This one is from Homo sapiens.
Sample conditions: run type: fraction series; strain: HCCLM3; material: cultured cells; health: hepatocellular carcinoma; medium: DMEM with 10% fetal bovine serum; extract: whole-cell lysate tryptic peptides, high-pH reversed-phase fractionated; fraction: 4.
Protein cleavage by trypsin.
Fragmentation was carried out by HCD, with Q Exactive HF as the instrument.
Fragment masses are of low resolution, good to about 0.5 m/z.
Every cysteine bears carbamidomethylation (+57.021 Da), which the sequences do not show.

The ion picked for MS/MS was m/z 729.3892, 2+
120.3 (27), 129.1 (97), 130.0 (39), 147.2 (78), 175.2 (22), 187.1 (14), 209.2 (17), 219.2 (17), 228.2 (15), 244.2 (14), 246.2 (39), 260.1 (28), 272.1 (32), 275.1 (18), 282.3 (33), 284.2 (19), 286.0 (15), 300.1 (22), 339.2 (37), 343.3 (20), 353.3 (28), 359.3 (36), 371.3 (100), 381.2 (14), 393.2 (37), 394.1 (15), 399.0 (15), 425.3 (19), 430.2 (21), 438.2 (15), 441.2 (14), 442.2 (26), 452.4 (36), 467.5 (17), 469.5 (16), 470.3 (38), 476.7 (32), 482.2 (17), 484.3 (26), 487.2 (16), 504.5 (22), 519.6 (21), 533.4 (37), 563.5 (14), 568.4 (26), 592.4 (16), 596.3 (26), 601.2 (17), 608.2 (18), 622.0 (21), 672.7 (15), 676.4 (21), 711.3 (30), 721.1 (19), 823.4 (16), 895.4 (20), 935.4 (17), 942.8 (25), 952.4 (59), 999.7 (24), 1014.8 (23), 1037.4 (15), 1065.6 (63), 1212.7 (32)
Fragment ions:
- 129.1: y1-H2O
- 147.2: y1
- 1065.6: b10
- 952.4: b9
- 246.2: y2
- 533.4: b10++
- 393.2: y3
- 339.2: y6++
- 1212.7: b11
- 476.7: b9++
- 442.2: b4-NH3
- 596.3: b5
- 568.4: a5
- 999.7: y9
- 622.0: y11++
- 676.4: y6
- 895.4: b8
- 935.4: b9-NH3
- 228.2: y2-H2O
- 563.5: y5
- 441.2: b4-H2O
Sequences that fit: {"SKENHADLGIFVK": "98%"}
Modified residues: none
Calculated monoisotopic mass: 1456.7674 Da
Explained intensity: 42%
Protein match: Partitioning defective 3 homolog (PARD3, Q8TEW0)
Protein positions: 610-622
Taxon: Homo sapiens
Residues the ladder does not order: S1-K2, E3-N4, A6-D7